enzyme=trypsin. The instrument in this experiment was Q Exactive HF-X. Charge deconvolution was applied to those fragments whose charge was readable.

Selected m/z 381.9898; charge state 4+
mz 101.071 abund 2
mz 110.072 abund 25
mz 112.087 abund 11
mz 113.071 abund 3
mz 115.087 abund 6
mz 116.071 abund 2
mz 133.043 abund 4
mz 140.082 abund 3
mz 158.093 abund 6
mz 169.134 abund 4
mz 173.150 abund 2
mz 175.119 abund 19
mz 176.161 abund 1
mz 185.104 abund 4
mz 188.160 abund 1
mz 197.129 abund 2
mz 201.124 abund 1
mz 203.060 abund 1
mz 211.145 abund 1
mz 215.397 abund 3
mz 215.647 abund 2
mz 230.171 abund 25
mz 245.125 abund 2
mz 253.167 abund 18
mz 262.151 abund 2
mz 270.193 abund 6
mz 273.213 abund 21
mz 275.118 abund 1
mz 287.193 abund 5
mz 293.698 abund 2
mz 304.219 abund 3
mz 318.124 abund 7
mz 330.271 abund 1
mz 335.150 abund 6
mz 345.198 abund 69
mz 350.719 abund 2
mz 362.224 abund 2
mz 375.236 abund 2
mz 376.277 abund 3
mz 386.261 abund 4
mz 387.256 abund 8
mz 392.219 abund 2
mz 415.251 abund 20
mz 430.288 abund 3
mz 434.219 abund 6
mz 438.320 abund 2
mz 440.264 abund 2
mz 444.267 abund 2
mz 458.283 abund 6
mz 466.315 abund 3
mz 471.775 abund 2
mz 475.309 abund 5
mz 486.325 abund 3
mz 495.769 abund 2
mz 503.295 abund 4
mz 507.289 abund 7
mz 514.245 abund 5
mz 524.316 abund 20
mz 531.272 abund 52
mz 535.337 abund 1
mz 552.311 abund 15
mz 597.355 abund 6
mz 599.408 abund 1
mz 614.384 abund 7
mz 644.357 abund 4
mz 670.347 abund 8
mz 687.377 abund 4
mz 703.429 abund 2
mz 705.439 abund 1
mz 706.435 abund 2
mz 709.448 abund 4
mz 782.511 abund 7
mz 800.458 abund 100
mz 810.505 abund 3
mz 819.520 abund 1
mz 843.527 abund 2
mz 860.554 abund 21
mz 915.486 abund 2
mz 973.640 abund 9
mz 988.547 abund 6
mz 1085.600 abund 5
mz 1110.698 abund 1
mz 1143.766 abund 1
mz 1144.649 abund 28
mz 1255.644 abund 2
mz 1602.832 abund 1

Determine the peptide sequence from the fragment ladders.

The precursor at m/z 381.9898, charge 4+, has a neutral mass of 1523.930 Da.

In the y series, reading runs from the C-terminus and begins at water plus a proton (19.018):
y1 175.119: +156.101 = R
y2 262.151: +87.032 = S
y3 375.236: +113.085 = L/I
y4 503.295: +128.059 = Q
y5 860.554: +357.259 = K(+229.16)
y6 973.640: +113.086 = L/I
y7 1110.698: +137.058 = H
Last y -> MH+ (whole peptide): 414.24 = maybe A + N, or G + Q, after taking off the terminal +229.16; order not shown

We read the b series from the N-terminus, starting from a proton (1.007):
b1 287.193: +286.186 = G with the terminal +229.16
b2 415.251: +128.058 = Q
b3 552.311: +137.060 = H

Matched to (tmt)-GQHIK(tmt)QLSR, 1523.930 Da calc. Caveat: nothing in these steps tells L from I.

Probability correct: 99%
Annotation:
* 101.071 = imm. Q
* 110.072 = imm. H
* 112.087 = imm. R-NH3
* 158.093 = y1-NH3
* 175.119 = y1
* 230.171 = cleaved tag
* 245.125 = y2-NH3
* 262.151 = y2
* 287.193 = b1
* 375.236 = y3
* 387.256 = a2
* 415.251 = b2
* 503.295 = y4
* 524.316 = a3
* 552.311 = b3
* 599.408 = IK(tmt)Q internal
* 843.527 = y5-NH3
* 860.554 = y5
* 973.640 = y6
* 1110.698 = y7